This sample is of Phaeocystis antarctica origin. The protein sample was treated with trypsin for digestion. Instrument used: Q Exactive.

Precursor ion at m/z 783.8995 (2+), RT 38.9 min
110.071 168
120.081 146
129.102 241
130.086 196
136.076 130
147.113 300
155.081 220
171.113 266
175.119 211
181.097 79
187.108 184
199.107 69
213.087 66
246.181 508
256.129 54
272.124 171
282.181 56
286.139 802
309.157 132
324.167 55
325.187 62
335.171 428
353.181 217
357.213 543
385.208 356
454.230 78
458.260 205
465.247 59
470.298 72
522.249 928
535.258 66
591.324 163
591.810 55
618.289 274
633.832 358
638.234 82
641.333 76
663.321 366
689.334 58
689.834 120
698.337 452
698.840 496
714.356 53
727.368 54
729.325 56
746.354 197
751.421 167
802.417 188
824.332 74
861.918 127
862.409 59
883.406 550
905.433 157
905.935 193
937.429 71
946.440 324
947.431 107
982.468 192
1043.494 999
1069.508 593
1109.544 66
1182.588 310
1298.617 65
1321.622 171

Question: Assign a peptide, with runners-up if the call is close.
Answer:
* LGDVISVHQC[Carbamidomethyl]PDVK (0.99)

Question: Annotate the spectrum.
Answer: 147.11 (y1 +K) | 246.18 (y2 +V) | 458.26 (y4 +PD) | 618.29 (y5 +C[Carbamidomethyl]) | 746.35 (y6 +Q) | 883.41 (y7 +H) | 982.47 (y8 +V) | 1069.51 (y9 +S) | 535.26 (y9²⁺) | 1182.59 (y10 +I) | 641.33 (y11²⁺ +V) | 698.84 (y12²⁺ +D) | 727.37 (y13²⁺ +G) | 171.11 (b2 +LG) | 286.14 (b3 +D) | 385.21 (b4 +V) | 1109.54 (b10) | 1321.62 (b12 +PD) | 129.10 (y1-H2O) | 130.09 (y1-NH3) | 729.33 (y6-NH3) | 689.83 (y12-H2O²⁺) | 357.21 (a4) | 187.11 (internal SV) | 213.09 (internal PD) | 272.12 (internal GDV) | 324.17 (internal SVH) | 110.07 (imm H)

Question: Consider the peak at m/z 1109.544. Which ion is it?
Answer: m/z 1109.544: b10, the first 10 residues (LGDVISVHQC), charge 1+.

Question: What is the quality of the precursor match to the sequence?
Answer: Compared with the calculated m/z (783.9009), the error amounts to -1.7 ppm.

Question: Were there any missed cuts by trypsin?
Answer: No, none.

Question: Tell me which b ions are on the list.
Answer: b2, b3, b4, b10 and b12.